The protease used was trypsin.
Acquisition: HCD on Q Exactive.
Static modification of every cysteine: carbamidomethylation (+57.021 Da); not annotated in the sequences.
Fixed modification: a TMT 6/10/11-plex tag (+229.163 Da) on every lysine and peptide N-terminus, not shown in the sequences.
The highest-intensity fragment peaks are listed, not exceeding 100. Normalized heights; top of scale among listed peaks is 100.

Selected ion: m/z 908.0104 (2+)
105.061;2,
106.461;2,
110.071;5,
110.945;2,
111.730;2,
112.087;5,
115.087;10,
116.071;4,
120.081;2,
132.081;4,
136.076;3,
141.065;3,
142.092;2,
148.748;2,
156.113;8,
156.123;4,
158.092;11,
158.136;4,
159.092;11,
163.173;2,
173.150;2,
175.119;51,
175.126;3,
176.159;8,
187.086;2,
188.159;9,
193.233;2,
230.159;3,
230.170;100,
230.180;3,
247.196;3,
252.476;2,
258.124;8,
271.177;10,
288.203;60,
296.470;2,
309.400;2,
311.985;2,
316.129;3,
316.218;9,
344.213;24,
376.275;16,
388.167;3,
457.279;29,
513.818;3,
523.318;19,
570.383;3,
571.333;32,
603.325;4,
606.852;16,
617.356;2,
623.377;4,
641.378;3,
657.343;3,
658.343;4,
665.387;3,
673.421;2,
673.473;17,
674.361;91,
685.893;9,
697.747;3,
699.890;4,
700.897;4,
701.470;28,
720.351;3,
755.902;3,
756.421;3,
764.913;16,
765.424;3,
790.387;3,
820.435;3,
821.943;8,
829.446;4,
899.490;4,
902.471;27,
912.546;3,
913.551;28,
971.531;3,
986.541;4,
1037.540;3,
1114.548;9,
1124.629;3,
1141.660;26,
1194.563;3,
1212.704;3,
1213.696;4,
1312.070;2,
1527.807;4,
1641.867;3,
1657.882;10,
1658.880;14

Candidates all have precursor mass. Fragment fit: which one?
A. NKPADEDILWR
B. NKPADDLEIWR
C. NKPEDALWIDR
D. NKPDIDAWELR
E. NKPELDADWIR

Answer: D

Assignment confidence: very strong
Marked peaks: 112.09 -> imm(R-NH3), 158.09 -> y1-NH3, 159.09 -> imm(W), 175.12 -> y1, 230.17 -> intact tag, 258.12 -> internal AW, 271.18 -> y2-NH3, 288.20 -> y2, 316.13 -> internal WE, 316.22 -> a1, 344.21 -> b1, 513.82 -> b5(2+), 571.33 -> b6(2+), 603.33 -> y4, 606.85 -> b7(2+), 673.47 -> a2, 674.36 -> y5, 699.89 -> b8(2+), 701.47 -> b2, 755.90 -> b9-NH3(2+), 899.49 -> prec-NH3(2+), 902.47 -> y7, 913.55 -> b4, 1114.55 -> y9, 1124.63 -> b6-NH3, 1141.66 -> b6, 1212.70 -> b7, 1527.81 -> b9